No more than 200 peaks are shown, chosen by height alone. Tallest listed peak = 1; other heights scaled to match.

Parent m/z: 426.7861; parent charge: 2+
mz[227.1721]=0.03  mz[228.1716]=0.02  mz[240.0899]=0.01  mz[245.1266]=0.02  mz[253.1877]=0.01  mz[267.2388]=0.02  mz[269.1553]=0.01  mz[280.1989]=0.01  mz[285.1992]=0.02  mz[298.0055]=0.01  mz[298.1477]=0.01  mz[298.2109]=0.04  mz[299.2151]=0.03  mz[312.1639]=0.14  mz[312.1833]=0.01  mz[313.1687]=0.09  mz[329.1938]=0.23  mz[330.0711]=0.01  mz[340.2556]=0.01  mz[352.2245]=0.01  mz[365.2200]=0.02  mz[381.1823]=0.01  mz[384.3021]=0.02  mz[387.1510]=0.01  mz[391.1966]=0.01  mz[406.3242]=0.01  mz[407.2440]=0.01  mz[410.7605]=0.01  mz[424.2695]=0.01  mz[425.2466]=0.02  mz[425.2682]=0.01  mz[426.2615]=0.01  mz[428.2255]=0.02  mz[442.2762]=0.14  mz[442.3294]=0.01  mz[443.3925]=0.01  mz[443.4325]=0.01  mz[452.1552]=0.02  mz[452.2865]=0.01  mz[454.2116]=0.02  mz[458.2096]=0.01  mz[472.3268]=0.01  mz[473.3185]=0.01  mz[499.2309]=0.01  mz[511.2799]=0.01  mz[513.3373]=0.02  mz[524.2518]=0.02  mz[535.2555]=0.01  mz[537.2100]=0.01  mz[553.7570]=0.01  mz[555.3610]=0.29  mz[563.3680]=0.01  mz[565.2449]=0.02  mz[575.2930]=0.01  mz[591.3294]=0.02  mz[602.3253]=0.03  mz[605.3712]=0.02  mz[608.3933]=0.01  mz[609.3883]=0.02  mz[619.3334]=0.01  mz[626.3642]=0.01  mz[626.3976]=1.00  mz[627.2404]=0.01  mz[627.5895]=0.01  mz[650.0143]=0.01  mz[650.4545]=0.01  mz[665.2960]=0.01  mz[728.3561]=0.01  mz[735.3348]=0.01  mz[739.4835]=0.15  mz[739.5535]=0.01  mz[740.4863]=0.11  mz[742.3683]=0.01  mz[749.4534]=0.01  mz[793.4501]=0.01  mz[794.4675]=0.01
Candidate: LLALLPGR (confidence 65%); LLALIPGR (confidence 30%)
The I/L forms fit the peaks equally well.
Measured neutral mass: 851.558 Da
Ion assignments under the best match: y6 = 626.3976, y5 = 555.3610, y3 = 329.1938, y7 = 739.4835, y3-17 = 312.1639, y4 = 442.2762, y7 isotope = 740.4863, b3 = 298.2109, b2 = 227.1721, b3-18 = 280.1989, y4-18 = 424.2695

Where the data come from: The sample analysed here came from Caulobacter vibrioides NA1000. Sample details: strain: NA1000; material: whole cells. Enzyme used for proteolysis: trypsin. MS/MS acquired on timsTOF Pro.